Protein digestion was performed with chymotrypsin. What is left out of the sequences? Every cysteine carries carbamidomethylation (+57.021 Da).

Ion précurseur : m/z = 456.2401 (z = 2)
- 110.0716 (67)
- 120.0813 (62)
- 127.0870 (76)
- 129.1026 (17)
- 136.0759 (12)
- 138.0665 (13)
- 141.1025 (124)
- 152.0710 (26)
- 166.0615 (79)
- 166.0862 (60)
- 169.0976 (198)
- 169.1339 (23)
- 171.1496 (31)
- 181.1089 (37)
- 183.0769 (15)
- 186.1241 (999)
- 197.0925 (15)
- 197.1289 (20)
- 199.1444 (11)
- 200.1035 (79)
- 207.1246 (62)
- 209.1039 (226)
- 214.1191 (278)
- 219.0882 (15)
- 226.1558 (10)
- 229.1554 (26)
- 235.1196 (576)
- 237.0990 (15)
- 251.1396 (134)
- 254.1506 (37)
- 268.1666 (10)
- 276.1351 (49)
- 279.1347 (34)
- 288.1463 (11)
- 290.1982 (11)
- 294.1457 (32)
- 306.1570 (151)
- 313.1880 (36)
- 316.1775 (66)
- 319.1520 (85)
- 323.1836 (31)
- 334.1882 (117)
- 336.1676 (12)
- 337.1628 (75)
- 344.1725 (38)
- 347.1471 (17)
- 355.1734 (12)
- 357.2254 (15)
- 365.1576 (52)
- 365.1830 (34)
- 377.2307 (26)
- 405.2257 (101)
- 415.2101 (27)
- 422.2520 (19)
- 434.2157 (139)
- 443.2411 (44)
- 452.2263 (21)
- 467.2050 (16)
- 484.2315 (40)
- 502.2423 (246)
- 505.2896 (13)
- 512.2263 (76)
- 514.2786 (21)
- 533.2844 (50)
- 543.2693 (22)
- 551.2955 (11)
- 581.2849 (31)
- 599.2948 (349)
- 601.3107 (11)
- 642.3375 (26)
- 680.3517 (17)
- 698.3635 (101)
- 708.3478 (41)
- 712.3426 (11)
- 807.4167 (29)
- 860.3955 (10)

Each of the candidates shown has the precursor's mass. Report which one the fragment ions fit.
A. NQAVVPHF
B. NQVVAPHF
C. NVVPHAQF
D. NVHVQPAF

Option C. Matched b and y ion counts: 1 for A, 1 for B, 8 for C and 3 for D.

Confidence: 0.99
Explained peaks: 186.12 is a2, 599.29 is y5, 214.12 is b2, 502.24 is y4, 306.16 is internal PHA, 434.22 is internal PHAQ, 334.19 is internal VPH, 698.36 is y6, 405.23 is internal VPHA, 337.16 is internal HAQ, 110.07 is imm(H), 120.08 is imm(F), 166.09 is y1, 276.14 is y2-H2O, 484.23 is y4-H2O, 313.19 is b3, 365.18 is y3, 294.15 is y2, 197.09 is b2-NH3, 601.31 is b6-NH3